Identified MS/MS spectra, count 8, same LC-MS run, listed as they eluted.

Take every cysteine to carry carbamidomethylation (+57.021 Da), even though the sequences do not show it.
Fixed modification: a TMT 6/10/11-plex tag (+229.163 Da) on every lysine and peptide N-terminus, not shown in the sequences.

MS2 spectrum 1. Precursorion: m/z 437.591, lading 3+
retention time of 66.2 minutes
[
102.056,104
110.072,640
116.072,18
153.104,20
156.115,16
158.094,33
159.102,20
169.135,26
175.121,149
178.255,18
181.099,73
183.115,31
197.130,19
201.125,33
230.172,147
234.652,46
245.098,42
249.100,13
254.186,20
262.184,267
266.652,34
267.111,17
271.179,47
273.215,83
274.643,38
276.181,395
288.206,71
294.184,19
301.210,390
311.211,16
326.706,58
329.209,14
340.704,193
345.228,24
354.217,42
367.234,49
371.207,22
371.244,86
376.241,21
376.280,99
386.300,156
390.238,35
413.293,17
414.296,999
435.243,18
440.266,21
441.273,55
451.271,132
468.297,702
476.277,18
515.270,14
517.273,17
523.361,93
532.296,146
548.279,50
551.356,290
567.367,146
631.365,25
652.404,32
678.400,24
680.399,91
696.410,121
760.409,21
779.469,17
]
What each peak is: [(175.12, "y(1) +R"), (288.21, "y(2) +I"), (435.24, "y(3) +M[Oxidation]"), (532.30, "y(4) +P"), (266.65, "y(4)++"), (631.37, "y(5) +V"), (760.41, "y(6) +E"), (301.21, "b(1) +A"), (414.30, "b(2) +L"), (551.36, "b(3) +H"), (276.18, "b(3)++"), (680.40, "b(4) +E"), (340.70, "b(4)++"), (779.47, "b(5) +V"), (390.24, "b(5)++"), (158.09, "y(1)-NH3"), (271.18, "y(2)-NH3"), (371.24, "y(3)-CH4SO"), (468.30, "y(4)-CH4SO"), (515.27, "y(4)-NH3"), (234.65, "y(4)-CH4SO++"), (567.37, "y(5)-CH4SO"), (696.41, "y(6)-CH4SO"), (273.22, "a(1)"), (386.30, "a(2)"), (523.36, "a(3)"), (652.40, "a(4)"), (169.14, "int. VP-CO"), (197.13, "int. VP"), (245.10, "int. PM[Oxidation]"), (249.10, "int. HE-H2O"), (267.11, "int. HE"), (102.06, "imm. E"), (110.07, "imm. H"), (230.17, "intact tag")]
Proposed peptide: ALHEVPM[Oxidation]IR
Certainty: 0.99
Lower-ranked matches: nothing close

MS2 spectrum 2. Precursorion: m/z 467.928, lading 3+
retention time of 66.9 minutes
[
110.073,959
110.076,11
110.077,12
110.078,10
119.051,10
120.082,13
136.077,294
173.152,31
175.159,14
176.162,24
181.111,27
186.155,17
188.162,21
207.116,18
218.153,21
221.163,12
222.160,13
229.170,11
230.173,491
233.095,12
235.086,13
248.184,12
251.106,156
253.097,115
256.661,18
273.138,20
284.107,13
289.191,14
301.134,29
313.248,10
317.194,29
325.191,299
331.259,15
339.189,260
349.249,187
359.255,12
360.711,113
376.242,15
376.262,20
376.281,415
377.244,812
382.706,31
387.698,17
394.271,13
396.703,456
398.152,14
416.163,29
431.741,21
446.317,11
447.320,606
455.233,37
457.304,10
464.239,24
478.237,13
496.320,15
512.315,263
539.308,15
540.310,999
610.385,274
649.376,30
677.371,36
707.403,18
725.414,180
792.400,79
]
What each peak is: [(376.28, "y(1) +K"), (447.32, "y(2) +A"), (610.39, "y(3) +Y"), (725.41, "y(4) +D"), (431.74, "y(5)++ +H"), (377.24, "b(1) +F"), (540.31, "b(2) +Y"), (677.37, "b(3) +H"), (339.19, "b(3)++"), (792.40, "b(4) +D"), (396.70, "b(4)++"), (478.24, "b(5)++ +Y"), (359.26, "y(1)-NH3"), (707.40, "y(4)-H2O"), (387.70, "b(4)-H2O++"), (349.25, "a(1)"), (512.32, "a(2)"), (649.38, "a(3)"), (253.10, "int. HD"), (273.14, "int. YH-CO"), (301.13, "int. YH"), (416.16, "int. YHD"), (110.07, "imm. H"), (120.08, "imm. F"), (136.08, "imm. Y"), (230.17, "intact tag")]
Proposed peptide: FYHDYAK
Certainty: 0.99
Lower-ranked matches: nothing close

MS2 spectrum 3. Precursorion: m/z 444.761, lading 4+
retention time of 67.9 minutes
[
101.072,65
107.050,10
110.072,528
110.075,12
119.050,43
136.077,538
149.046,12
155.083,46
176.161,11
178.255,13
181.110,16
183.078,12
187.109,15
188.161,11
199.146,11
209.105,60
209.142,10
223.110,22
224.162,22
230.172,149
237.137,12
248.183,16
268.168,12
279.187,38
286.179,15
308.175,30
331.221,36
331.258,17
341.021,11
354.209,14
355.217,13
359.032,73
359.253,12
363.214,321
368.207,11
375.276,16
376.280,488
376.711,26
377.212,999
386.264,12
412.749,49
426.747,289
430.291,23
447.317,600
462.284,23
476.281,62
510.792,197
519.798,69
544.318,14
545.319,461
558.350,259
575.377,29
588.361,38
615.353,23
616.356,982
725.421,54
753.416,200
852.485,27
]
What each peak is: [(376.28, "y(1) +K"), (447.32, "y(2) +A"), (224.16, "y(2)++"), (575.38, "y(3) +Q"), (331.22, "b(1) +T"), (430.29, "b(2) +V"), (545.32, "b(3) +D"), (616.36, "b(4) +A"), (753.42, "b(5) +H"), (377.21, "b(5)++"), (852.49, "b(6) +V"), (426.75, "b(6)++"), (476.28, "b(7)++ +V"), (519.80, "b(8)++ +S"), (359.25, "y(1)-NH3"), (558.35, "y(3)-NH3"), (368.21, "b(5)-H2O++"), (510.79, "b(8)-H2O++"), (588.36, "a(4)"), (725.42, "a(5)"), (181.11, "int. AH-CO"), (187.11, "int. VS"), (199.15, "int. VV"), (209.11, "int. AH"), (209.14, "int. HV-CO"), (237.14, "int. HV"), (268.17, "int. VVS-H2O"), (286.18, "int. VVS"), (308.18, "int. AHV"), (101.07, "imm. Q"), (110.07, "imm. H"), (136.08, "imm. Y"), (230.17, "intact tag")]
Proposed peptide: TVDAHVVSYQAK
Certainty: 0.99
Lower-ranked matches: nothing close

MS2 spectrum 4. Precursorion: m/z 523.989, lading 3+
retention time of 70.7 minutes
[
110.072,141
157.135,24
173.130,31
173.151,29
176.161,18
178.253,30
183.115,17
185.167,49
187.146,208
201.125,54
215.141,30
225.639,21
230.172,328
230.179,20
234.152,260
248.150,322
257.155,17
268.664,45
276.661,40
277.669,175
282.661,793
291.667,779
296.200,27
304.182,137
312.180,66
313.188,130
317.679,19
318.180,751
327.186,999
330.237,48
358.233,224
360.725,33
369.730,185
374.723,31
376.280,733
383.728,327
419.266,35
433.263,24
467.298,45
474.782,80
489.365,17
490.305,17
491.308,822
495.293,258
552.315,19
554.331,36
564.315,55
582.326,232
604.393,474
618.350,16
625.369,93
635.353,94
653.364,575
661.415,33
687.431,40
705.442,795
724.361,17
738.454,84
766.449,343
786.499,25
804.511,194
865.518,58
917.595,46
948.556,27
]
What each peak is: [(376.28, "y(1) +K"), (491.31, "y(2) +D"), (604.39, "y(3) +L"), (705.44, "y(4) +T"), (804.51, "y(5) +V"), (917.60, "y(6) +L"), (358.23, "b(1) +Q"), (495.29, "b(2) +H"), (248.15, "b(2)++"), (582.33, "b(3) +S"), (291.67, "b(3)++"), (653.36, "b(4) +A"), (327.19, "b(4)++"), (766.45, "b(5) +L"), (383.73, "b(5)++"), (865.52, "b(6) +V"), (433.26, "b(6)++"), (687.43, "y(4)-H2O"), (786.50, "y(5)-H2O"), (564.32, "b(3)-H2O"), (282.66, "b(3)-H2O++"), (635.35, "b(4)-H2O"), (318.18, "b(4)-H2O++"), (374.72, "b(5)-H2O++"), (948.56, "b(7)-H2O"), (474.78, "b(7)-H2O++"), (330.24, "a(1)"), (467.30, "a(2)"), (554.33, "a(3)"), (625.37, "a(4)"), (738.45, "a(5)"), (173.13, "int. VT-CO"), (183.12, "int. VT-H2O"), (187.15, "int. TL-CO"), (201.13, "int. VT"), (215.14, "int. TL"), (110.07, "imm. H"), (230.17, "intact tag")]
Proposed peptide: QHSALVTLDK
Certainty: 0.99
Lower-ranked matches: nothing close

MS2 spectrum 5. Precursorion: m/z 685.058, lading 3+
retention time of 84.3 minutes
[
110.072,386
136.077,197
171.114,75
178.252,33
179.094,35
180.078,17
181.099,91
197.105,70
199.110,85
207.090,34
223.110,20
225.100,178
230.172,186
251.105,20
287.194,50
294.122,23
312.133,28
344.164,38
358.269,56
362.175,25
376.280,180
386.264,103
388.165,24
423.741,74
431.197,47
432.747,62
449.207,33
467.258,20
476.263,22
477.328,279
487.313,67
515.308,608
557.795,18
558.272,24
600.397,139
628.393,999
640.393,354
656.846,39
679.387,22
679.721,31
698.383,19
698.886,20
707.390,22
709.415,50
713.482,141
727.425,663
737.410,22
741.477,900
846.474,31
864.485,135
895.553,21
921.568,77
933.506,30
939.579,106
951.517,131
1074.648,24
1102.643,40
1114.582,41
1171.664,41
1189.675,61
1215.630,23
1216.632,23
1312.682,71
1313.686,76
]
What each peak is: [(376.28, "y(1) +K"), (477.33, "y(2) +T"), (640.39, "y(3) +Y"), (727.43, "y(4) +S"), (864.49, "y(5) +H"), (432.75, "y(5)++"), (951.52, "y(6) +S"), (476.26, "y(6)++"), (1114.58, "y(7) +Y"), (557.80, "y(7)++"), (1215.63, "y(8) +T"), (1312.68, "y(9) +P"), (656.85, "y(9)++"), (287.19, "b(1) +G"), (386.26, "b(2) +V"), (515.31, "b(3) +E"), (628.39, "b(4) +L"), (741.48, "b(5) +I"), (939.58, "b(7) +PT"), (1102.64, "b(8) +Y"), (1189.68, "b(9) +S"), (707.39, "b(11)++ +HS"), (709.42, "y(4)-H2O"), (846.47, "y(5)-H2O"), (423.74, "y(5)-H2O++"), (933.51, "y(6)-H2O"), (467.26, "y(6)-H2O++"), (921.57, "b(7)-H2O"), (1171.66, "b(9)-H2O"), (698.38, "b(11)-H2O++"), (358.27, "a(2)"), (487.31, "a(3)"), (600.40, "a(4)"), (713.48, "a(5)"), (1074.65, "a(8)"), (679.39, "parent-NH3+++"), (171.11, "int. PT-CO"), (181.10, "int. PT-H2O"), (197.11, "int. SH-CO"), (199.11, "int. PT"), (207.09, "int. SH-H2O"), (223.11, "int. YS-CO"), (225.10, "int. SH"), (251.11, "int. YS"), (294.12, "int. SHS-H2O"), (312.13, "int. SHS"), (344.16, "int. PTY-H2O"), (362.18, "int. PTY"), (388.17, "int. YSH"), (449.21, "int. PTYS"), (110.07, "imm. H"), (136.08, "imm. Y"), (230.17, "intact tag"), (679.72, "parent-NH3+++ isotope"), (698.89, "b(11)-H2O++ isotope"), (1216.63, "y(8) isotope"), (1313.69, "y(9) isotope")]
Proposed peptide: GVELIPTYSHSYTK
Certainty: 0.99
Lower-ranked matches: nothing close

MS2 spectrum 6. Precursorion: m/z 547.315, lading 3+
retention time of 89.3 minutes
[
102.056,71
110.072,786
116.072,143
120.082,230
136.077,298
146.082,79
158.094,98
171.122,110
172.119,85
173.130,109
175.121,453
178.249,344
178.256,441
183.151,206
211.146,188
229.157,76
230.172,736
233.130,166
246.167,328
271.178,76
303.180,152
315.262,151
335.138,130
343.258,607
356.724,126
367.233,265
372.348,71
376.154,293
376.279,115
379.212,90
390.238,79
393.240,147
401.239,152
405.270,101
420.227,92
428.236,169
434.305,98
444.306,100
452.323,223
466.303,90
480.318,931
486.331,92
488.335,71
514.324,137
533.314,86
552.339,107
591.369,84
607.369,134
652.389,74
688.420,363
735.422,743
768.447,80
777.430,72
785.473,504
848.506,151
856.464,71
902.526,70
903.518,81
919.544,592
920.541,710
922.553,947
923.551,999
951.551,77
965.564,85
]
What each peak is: [(175.12, "y(1) +R"), (379.21, "y(3) +GF"), (591.37, "y(5) +LV"), (688.42, "y(6) +P"), (785.47, "y(7) +P"), (393.24, "y(7)++"), (343.26, "b(1) +L"), (480.32, "b(2) +H"), (428.24, "b(5)++ +PYD"), (158.09, "y(1)-NH3"), (768.45, "y(7)-NH3"), (315.26, "a(1)"), (452.32, "a(2)"), (376.15, "int. PYD"), (110.07, "imm. H"), (120.08, "imm. F"), (136.08, "imm. Y"), (230.17, "intact tag")]
Proposed peptide: LHPYDPPLVGFR
Certainty: 0.99
Lower-ranked matches: nothing close

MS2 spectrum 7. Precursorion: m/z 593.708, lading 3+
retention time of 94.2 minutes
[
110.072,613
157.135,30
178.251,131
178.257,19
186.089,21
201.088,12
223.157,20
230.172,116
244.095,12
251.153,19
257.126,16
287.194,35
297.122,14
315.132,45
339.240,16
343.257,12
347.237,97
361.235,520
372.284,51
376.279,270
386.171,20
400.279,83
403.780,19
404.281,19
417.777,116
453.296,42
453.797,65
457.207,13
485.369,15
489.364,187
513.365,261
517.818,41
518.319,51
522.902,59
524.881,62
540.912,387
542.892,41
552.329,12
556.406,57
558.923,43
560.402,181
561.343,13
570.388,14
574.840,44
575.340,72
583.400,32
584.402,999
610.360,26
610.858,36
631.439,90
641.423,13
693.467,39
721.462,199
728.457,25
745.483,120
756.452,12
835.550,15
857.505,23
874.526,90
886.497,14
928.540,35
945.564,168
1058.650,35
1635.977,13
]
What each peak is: [(376.28, "y(1) +K"), (489.36, "y(2) +I"), (560.40, "y(3) +A"), (631.44, "y(4) +A"), (745.48, "y(5) +N"), (874.53, "y(6) +E"), (945.56, "y(7) +A"), (1058.65, "y(8) +I"), (287.19, "b(1) +G"), (400.28, "b(2) +I"), (513.37, "b(3) +L"), (584.40, "b(4) +A"), (721.46, "b(5) +H"), (361.24, "b(5)++"), (417.78, "b(6)++ +I"), (453.30, "b(7)++ +A"), (517.82, "b(8)++ +E"), (574.84, "b(9)++ +N"), (610.36, "b(10)++ +A"), (728.46, "y(5)-NH3"), (857.51, "y(6)-NH3"), (928.54, "y(7)-NH3"), (372.28, "a(2)"), (485.37, "a(3)"), (556.41, "a(4)"), (693.47, "a(5)"), (186.09, "int. NA"), (201.09, "int. AE"), (223.16, "int. HI-CO"), (244.10, "int. EN"), (251.15, "int. HI"), (257.13, "int. NAA"), (297.12, "int. AEN-H2O"), (315.13, "int. AEN"), (386.17, "int. AENA"), (110.07, "imm. H"), (230.17, "intact tag"), (518.32, "b(8)++ isotope"), (610.86, "b(10)++ isotope")]
Proposed peptide: GILAHIAENAAIK
Certainty: 0.99
Lower-ranked matches: nothing close

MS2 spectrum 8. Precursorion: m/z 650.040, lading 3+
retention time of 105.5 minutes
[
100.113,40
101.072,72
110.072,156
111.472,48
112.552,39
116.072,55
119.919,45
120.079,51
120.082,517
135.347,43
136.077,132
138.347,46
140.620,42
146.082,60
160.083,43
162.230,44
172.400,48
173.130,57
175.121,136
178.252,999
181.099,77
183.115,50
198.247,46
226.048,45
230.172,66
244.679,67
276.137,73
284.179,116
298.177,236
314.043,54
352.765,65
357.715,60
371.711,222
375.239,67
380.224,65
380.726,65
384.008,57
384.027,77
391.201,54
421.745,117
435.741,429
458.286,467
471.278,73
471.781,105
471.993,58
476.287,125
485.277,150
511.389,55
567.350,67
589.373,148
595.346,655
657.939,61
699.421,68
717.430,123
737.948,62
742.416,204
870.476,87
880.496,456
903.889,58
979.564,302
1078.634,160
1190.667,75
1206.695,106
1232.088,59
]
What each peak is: [(175.12, "y(1) +R"), (375.24, "y(3) +SL"), (476.29, "y(4) +T"), (589.37, "y(5) +L"), (717.43, "y(6) +Q"), (880.50, "y(7) +Y"), (979.56, "y(8) +V"), (1078.63, "y(9) +V"), (1206.70, "y(10) +Q"), (458.29, "b(2) +LD"), (595.35, "b(3) +H"), (298.18, "b(3)++"), (742.42, "b(4) +F"), (371.71, "b(4)++"), (870.48, "b(5) +Q"), (435.74, "b(5)++"), (485.28, "b(6)++ +V"), (699.42, "y(6)-H2O"), (567.35, "a(3)"), (276.14, "int. FQ"), (391.20, "int. VYQ"), (101.07, "imm. Q"), (110.07, "imm. H"), (120.08, "imm. F"), (136.08, "imm. Y"), (230.17, "intact tag")]
Proposed peptide: LDHFQVVYQLTSLR
Certainty: 0.99
Lower-ranked matches: nothing close

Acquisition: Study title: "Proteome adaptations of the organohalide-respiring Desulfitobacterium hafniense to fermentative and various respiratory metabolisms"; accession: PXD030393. The sample under study is from Desulfitobacterium hafniense DCB-2. Conditions of this sample: strain: DCB-2; material: cells; extract: OFF-Gel peptide fraction; fraction: 09. Digestion of the proteins employed trypsin. Instrument = Orbitrap Fusion Lumos; fragmentation = HCD.